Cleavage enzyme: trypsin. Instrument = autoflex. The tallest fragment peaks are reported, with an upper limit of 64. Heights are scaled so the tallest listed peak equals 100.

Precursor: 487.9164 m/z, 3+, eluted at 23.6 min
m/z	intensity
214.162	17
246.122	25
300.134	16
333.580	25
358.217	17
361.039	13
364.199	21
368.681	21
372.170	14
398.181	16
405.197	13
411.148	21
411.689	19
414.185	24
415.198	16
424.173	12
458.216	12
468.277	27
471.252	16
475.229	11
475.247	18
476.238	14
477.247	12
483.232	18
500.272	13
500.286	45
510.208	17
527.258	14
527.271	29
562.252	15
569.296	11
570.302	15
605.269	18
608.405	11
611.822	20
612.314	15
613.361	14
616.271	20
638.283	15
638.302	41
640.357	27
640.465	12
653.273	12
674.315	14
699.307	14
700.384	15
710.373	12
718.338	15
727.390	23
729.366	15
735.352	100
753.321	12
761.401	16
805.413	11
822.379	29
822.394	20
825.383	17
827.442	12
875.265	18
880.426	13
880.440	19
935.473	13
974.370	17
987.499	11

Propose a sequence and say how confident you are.
RPC[Carbamidomethyl]LISPYHYR 99%

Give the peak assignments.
[(735.352, "y5"), (638.302, "y4"), (527.271, "b4"), (640.357, "b5"), (414.185, "b3"), (727.390, "b6"), (364.199, "b6^2"), (822.394, "y6"), (475.247, "y3"), (398.181, "int(PYH)"), (718.338, "y5-17"), (935.473, "y7"), (458.216, "y3-17"), (710.373, "b6-17"), (987.499, "b8")]

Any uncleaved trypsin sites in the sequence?
The peptide contains none.

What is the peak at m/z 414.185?
Ion: b3. m/z: 414.185. Corresponds to the first 3 residues (RPC), charge 1+.